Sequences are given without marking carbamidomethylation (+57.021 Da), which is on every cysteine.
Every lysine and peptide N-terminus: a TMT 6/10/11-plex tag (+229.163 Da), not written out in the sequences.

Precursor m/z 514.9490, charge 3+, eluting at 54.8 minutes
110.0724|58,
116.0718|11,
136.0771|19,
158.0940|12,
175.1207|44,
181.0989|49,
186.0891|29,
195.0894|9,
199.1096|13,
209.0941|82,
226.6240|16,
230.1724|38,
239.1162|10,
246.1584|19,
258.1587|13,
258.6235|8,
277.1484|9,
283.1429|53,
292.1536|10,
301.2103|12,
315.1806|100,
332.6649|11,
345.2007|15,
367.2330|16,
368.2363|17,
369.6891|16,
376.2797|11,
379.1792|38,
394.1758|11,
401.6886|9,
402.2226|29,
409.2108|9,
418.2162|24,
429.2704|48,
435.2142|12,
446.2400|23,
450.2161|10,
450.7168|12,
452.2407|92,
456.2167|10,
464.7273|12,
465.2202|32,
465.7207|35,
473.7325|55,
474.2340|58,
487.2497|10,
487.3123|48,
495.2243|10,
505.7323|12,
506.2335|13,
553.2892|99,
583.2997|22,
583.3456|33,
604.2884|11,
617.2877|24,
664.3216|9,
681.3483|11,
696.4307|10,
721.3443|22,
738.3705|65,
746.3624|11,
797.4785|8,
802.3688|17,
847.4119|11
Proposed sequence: AQPGITYHAEAR (99%)
Modifications: only the fixed ones | Monoisotopic mass: 1541.8153 Da | Matched intensity: 26% | Bond coverage: 9 of 11 | From protein: 60 kDa chaperonin (Dhaf_0716, B8FVZ4) | Location: 6-17 | Measured neutral mass: 1541.825 Da | Order taken from the database: P3-G4, A9-E10
Explained peaks: y1 = 175.1207, y2 = 246.1584, y4 = 446.2400, y5 = 583.2997, y5++ = 292.1536, y6 = 746.3624, y7 = 847.4119, b1 = 301.2103, b2 = 429.2704, b4 = 583.3456, b5 = 696.4307, b6 = 797.4785, y1-NH3 = 158.0940, int QPG = 283.1429, imm. H = 110.0724, imm. Y = 136.0771, cleaved tag = 230.1724

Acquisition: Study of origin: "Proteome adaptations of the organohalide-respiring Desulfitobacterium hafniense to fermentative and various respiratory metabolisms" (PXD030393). Sample: Desulfitobacterium hafniense DCB-2. Experimental condition: strain: DCB-2; material: cells; extract: OFF-Gel peptide fraction; fraction: 09. Cleaved with trypsin. Mass spectrometer: Orbitrap Fusion Lumos. Fragmentation method: HCD.